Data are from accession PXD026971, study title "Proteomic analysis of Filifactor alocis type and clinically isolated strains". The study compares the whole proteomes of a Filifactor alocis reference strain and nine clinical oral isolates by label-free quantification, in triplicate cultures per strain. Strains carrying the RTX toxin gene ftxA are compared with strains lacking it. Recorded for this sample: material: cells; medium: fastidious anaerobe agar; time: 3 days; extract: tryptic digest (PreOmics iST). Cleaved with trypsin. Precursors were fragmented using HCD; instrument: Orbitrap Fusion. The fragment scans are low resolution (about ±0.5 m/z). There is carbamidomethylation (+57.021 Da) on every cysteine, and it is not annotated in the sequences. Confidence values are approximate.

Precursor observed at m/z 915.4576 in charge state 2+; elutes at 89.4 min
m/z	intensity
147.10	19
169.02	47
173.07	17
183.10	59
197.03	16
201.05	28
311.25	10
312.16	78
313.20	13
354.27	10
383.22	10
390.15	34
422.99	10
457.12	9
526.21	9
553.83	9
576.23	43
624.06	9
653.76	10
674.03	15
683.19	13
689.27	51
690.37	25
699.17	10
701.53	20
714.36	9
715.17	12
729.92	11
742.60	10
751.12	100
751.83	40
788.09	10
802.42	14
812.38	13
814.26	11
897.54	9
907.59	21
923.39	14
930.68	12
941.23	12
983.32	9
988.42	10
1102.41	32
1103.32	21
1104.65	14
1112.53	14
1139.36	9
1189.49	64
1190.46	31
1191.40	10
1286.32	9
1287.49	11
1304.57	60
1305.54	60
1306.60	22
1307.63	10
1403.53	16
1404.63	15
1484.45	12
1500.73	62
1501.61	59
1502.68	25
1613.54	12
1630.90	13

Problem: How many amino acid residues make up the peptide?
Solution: The peptide is 15 residues long.

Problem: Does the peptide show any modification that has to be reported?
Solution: No, nothing to report.

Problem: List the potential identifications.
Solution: VTEPVDSWNILWNEK
Posterior probability: 0.99
Could also be: none

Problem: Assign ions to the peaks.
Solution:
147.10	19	y1
169.02	47	unassigned
173.07	17	a2
183.10	59	b2-H2O
197.03	16	unassigned
201.05	28	b2
311.25	10	unassigned
312.16	78	b3-H2O
313.20	13	unassigned
354.27	10	unassigned
383.22	10	unassigned
390.15	34	y3
422.99	10	unassigned
457.12	9	unassigned
526.21	9	b5
553.83	9	unassigned
576.23	43	y4
624.06	9	unassigned
653.76	10	unassigned
674.03	15	unassigned
683.19	13	unassigned
689.27	51	y5
690.37	25	y5 isotope
699.17	10	unassigned
701.53	20	unassigned
714.36	9	unassigned
715.17	12	unassigned
729.92	11	unassigned
742.60	10	unassigned
751.12	100	y12²⁺
751.83	40	unassigned
788.09	10	unassigned
802.42	14	y6
812.38	13	unassigned
814.26	11	unassigned
897.54	9	unassigned
907.59	21	unassigned
923.39	14	unassigned
930.68	12	unassigned
941.23	12	unassigned
983.32	9	unassigned
988.42	10	unassigned
1102.41	32	y8
1103.32	21	y8 isotope
1104.65	14	unassigned
1112.53	14	unassigned
1139.36	9	unassigned
1189.49	64	y9
1190.46	31	y9 isotope
1191.40	10	unassigned
1286.32	9	unassigned
1287.49	11	unassigned
1304.57	60	y10
1305.54	60	y10 isotope
1306.60	22	unassigned
1307.63	10	unassigned
1403.53	16	y11
1404.63	15	y11 isotope
1484.45	12	unassigned
1500.73	62	y12
1501.61	59	y12 isotope
1502.68	25	unassigned
1613.54	12	unassigned
1630.90	13	unassigned

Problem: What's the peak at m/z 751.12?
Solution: mz=751.12; ion=y12²⁺; description=the last 12 residues (PVDSWNILWNEK), charge 2+